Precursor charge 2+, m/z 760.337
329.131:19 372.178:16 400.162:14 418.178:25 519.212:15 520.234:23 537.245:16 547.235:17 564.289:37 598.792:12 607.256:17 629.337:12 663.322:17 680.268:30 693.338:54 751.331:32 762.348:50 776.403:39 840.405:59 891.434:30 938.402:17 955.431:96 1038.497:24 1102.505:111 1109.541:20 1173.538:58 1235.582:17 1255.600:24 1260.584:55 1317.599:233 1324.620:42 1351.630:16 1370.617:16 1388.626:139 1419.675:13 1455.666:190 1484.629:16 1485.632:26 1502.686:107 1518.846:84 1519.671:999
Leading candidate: MAGSAFDFENM[Oxidation]KR
Confidence: firm, 99%
Mods: oxidation on M11 | Monoisotopic mass: 1518.6595 Da | Share of listed intensity explained: 75% | Bonds covered: 9 of 12 | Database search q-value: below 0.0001 | Source protein: Rab GDP dissociation inhibitor alpha (Gdi1, P50396) | Position in protein: 424-436 | Species: Mus musculus | Observed mass: 1518.659 Da | Stretches of unproven order: N10-R13
Peak identities: {"564.289": "y4", "693.338": "y5", "840.405": "y6", "955.431": "y7", "1102.505": "y8", "1173.538": "y9", "1260.584": "y10", "1317.599": "y11", "1388.626": "y12", "418.178": "b5", "680.268": "b7", "629.337": "y5-CH4SO", "776.403": "y6-CH4SO", "891.434": "y7-CH4SO", "938.402": "y7-NH3", "1038.497": "y8-CH4SO", "1109.541": "y9-CH4SO", "1370.617": "y12-H2O", "329.131": "b4-H2O", "400.162": "b5-H2O", "547.235": "b6-H2O", "751.331": "precursor-H2O²⁺", "1519.671": "precursor"}

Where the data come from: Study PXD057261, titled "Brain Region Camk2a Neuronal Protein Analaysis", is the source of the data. Material from Mus musculus was analysed. Conditions of this sample: extract: BONCAT-labelled protein enrichment (DBCO beads). Proteolysis was carried out with trypsin. Instrument used: timsTOF Pro.